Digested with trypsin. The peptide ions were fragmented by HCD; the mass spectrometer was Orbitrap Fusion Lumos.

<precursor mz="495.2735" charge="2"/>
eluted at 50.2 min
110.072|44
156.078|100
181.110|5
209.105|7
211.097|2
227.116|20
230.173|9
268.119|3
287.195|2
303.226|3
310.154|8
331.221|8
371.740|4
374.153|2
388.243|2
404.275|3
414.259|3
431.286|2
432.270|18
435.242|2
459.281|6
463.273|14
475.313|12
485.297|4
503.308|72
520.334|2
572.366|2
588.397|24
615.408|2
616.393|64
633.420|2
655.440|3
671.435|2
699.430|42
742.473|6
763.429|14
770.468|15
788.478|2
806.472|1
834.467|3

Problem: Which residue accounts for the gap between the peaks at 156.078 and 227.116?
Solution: Spacing 71.038 -> alanine (A), residue mass 71.037.

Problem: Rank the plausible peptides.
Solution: (tmt)-TTAIM(ox)AH, probability 0.99

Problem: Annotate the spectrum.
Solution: 156.078 y1, 227.116 y2, 374.153 y3, 331.221 b1, 432.270 b2, 503.308 b3, 616.393 b4, 763.429 b5, 834.467 b6, 209.105 y2-H2O, 310.154 y3-CH4SO, 414.259 b2-H2O, 485.297 b3-H2O, 699.430 b5-CH4SO, 770.468 b6-CH4SO, 303.226 a1, 404.275 a2, 475.313 a3, 588.397 a4, 806.472 a6, 463.273 prec-CH4SO^2+, 110.072 imm H, 230.173 tag ion

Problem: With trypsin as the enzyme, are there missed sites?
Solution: Missed sites: 0.

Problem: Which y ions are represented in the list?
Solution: y1, y2 and y3.

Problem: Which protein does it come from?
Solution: CRISPR-associated HD domain protein (Dhaf_2186, B8FSK9), residues 257 to 263.